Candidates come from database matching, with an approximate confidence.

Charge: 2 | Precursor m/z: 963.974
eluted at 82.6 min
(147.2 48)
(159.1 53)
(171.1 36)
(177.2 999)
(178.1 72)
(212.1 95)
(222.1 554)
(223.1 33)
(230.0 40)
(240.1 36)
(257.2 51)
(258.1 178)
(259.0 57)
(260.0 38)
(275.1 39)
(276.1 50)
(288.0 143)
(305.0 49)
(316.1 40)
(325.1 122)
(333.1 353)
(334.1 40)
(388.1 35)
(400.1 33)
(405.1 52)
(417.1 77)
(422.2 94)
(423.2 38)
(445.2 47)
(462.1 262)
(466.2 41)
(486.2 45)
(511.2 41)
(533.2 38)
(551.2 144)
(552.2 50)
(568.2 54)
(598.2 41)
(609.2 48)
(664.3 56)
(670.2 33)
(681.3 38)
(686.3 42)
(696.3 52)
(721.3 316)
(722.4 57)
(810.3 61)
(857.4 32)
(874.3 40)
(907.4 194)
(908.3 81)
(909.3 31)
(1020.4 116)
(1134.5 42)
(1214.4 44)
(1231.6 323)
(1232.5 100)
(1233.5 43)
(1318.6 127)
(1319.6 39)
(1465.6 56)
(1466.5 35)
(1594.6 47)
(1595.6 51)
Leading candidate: [Carbamidomethyl]-FQEFSPNLWGLEFQK
ID confidence: 70%
Next best: nothing close
Precursor neutral mass: 1925.933 Da
Labelled peaks: y(1) at 147.2, immonium W at 159.1, a(1) at 177.2, y(2)-NH3 at 258.1, y(2) at 275.1, a(2) at 305.0, b(2)-NH3 at 316.1, b(2) at 333.1, y(3)-NH3 at 405.1, y(3) at 422.2, y(3) iso1 at 423.2, b(3) at 462.1, y(4)-H2O at 533.2, y(4) at 551.2, y(4) iso1 at 552.2, b(4) at 609.2, y(5) at 664.3, b(5) at 696.3, y(6) at 721.3, y(6) iso1 at 722.4, y(7) at 907.4, y(7) iso1 at 908.3, b(8) or y(8) at 1020.4, y(9) at 1134.5, y(10) at 1231.6, y(10) iso1 at 1232.5, y(11) at 1318.6, y(11) iso1 at 1319.6, y(12) at 1465.6, y(12) iso1 at 1466.5, y(13) at 1594.6, y(13) iso1 at 1595.6

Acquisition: Cleaved with trypsin. Fragmentation = HCD. Low-resolution MS/MS; allow 0.5 m/z on fragment masses.